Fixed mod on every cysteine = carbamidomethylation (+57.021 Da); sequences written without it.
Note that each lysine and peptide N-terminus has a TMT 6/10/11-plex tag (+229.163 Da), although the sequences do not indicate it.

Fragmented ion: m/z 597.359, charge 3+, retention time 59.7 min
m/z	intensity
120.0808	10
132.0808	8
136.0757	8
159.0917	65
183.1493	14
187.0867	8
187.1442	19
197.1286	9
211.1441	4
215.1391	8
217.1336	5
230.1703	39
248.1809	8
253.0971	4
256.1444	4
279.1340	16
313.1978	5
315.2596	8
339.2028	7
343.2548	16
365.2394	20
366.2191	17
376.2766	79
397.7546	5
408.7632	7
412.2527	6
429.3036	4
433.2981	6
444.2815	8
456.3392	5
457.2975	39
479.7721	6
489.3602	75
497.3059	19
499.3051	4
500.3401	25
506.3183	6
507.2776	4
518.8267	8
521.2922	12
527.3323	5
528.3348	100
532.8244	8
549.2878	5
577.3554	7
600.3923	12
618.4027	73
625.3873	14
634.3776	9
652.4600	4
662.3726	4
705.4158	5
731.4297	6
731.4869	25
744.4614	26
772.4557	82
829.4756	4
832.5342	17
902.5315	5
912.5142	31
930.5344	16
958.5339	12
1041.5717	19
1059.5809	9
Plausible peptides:
1. LNAPFWTIELK (confidence 99%)
Monoisotopic mass: 1789.0544 Da
Matched intensity: 72%
Backbone bonds with an ion: 10 of 10
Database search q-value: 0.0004
Protein match: Multiple epidermal growth factor-like domains protein 9 (Megf9, A6J807)
Species: Rattus norvegicus
Residues the ladder does not order: none
Labelled peaks:
528.3348,b3
772.4557,b5
376.2766,y1
489.3602,y2
618.4027,y3
159.0917,immonium W
230.1703,whole tag
457.2975,b2
744.4614,a5
500.3401,a3
731.4869,y4
187.1442,internal TI-28
1041.5717,b7-18
832.5342,y5
930.5344,a6
343.2548,b1
625.3873,b4
600.3923,y3-18
958.5339,b6
120.0808,immonium F
1059.5809,b7
197.1286,internal TI-18
315.2596,a1
215.1391,internal TI
429.3036,a2

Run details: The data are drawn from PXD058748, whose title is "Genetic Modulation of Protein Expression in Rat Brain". The material is from Rattus norvegicus. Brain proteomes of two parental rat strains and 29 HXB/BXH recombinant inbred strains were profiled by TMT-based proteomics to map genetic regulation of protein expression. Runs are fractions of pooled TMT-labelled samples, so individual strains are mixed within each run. Sample details: material: whole brain. For digestion, trypsin was used. Setup: Orbitrap Fusion, HCD.